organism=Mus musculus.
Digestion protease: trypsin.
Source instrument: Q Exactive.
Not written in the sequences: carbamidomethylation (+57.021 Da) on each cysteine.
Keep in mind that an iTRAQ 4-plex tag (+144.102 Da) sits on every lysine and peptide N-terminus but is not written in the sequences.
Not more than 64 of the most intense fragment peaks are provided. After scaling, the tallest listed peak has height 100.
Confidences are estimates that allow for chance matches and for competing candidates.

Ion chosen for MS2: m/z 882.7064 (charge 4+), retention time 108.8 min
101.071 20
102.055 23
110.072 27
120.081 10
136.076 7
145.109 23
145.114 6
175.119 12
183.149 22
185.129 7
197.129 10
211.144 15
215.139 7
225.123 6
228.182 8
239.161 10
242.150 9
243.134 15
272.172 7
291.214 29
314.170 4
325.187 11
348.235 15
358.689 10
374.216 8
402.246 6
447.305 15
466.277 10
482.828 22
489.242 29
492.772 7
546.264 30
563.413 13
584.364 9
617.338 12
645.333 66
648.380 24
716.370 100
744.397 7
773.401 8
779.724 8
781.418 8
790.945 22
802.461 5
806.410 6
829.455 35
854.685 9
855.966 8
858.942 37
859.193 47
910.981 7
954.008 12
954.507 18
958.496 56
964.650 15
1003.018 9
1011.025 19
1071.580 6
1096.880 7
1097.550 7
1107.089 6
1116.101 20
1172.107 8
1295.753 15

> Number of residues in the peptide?
It contains 26 residues.

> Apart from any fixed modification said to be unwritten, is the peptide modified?
Yes, specifically phosphorylation on S14.

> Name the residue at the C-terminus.
Lysine, symbol K.

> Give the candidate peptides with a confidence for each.
TQDGVALEIQPLNS[+79.9663]QEGLDSEDKEKK (confident)

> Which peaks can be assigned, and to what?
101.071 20 immonium Q
102.055 23 immonium E
110.072 27 ?
120.081 10 ?
136.076 7 ?
145.109 23 intact tag
145.114 6 ?
175.119 12 ?
183.149 22 PL-CO internal
185.129 7 AL internal
197.129 10 ?
211.144 15 PL internal
215.139 7 LE-CO internal
225.123 6 LE-H2O internal
228.182 8 ?
239.161 10 ?
242.150 9 IQ internal
243.134 15 LE internal
272.172 7 ?
291.214 29 y1
314.170 4 ALE internal
325.187 11 PLN internal
348.235 15 ?
358.689 10 ?
374.216 8 b2
402.246 6 KE internal
447.305 15 ?
466.277 10 ?
482.828 22 y4++
489.242 29 b3
492.772 7 ?
546.264 30 b4
563.413 13 y2
584.364 9 ?
617.338 12 a5
645.333 66 b5
648.380 24 y7++
716.370 100 b6
744.397 7 ?
773.401 8 ?
779.724 8 ?
781.418 8 ?
790.945 22 y10++
802.461 5 ?
806.410 6 ?
829.455 35 b7
854.685 9 ?
855.966 8 ?
858.942 37 ?
859.193 47 ?
910.981 7 y12-NH3++
954.008 12 y13-H3PO4++
954.507 18 y13-H3PO4++ isotope
958.496 56 b8
964.650 15 y4
1003.018 9 ?
1011.025 19 y14-H3PO4++
1071.580 6 b9
1096.880 7 ?
1097.550 7 ?
1107.089 6 ?
1116.101 20 y16-H3PO4++
1172.107 8 ?
1295.753 15 y7